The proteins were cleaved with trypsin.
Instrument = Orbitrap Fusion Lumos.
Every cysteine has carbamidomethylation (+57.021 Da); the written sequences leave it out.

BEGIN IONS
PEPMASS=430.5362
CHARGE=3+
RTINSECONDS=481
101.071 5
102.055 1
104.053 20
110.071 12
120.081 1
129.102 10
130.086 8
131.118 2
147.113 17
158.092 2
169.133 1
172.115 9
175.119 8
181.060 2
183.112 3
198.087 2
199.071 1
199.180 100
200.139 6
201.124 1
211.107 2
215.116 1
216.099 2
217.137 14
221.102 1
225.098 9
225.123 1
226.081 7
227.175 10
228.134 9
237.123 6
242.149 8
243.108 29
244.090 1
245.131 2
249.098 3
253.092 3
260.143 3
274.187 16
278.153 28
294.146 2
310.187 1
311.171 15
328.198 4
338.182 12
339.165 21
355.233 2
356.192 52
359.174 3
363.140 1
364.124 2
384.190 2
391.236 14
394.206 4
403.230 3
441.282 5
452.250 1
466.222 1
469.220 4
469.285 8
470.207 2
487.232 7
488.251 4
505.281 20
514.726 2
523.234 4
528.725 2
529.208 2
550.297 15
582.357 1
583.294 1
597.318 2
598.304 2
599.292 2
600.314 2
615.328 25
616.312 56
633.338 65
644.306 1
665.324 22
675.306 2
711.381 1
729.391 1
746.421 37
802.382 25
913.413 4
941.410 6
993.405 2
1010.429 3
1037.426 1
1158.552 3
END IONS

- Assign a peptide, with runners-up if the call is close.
  MLNEHDFEVR (confidence 0.99)

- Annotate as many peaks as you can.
  m/z 802.382: y6
m/z 665.324: y5
m/z 104.053: immonium M
m/z 274.187: y2
m/z 550.297: y4
m/z 217.137: a2
m/z 110.071: immonium H
m/z 175.119: y1
m/z 913.413: y7-H2O
m/z 523.234: y8 2+
m/z 403.230: y3
m/z 1158.552: y9
m/z 359.174: b3
m/z 514.726: y8-NH3 2+
m/z 470.207: b4-H2O
m/z 158.092: y1-NH3
m/z 245.131: b2
m/z 102.055: immonium E
m/z 120.081: immonium F

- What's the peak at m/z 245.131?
  m/z 245.131: b2, the first 2 residues (ML), charge 1+.

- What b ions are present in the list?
  b2 and b3.

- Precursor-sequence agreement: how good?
  From the calculated m/z, 430.5363, an error of -0.2 ppm follows.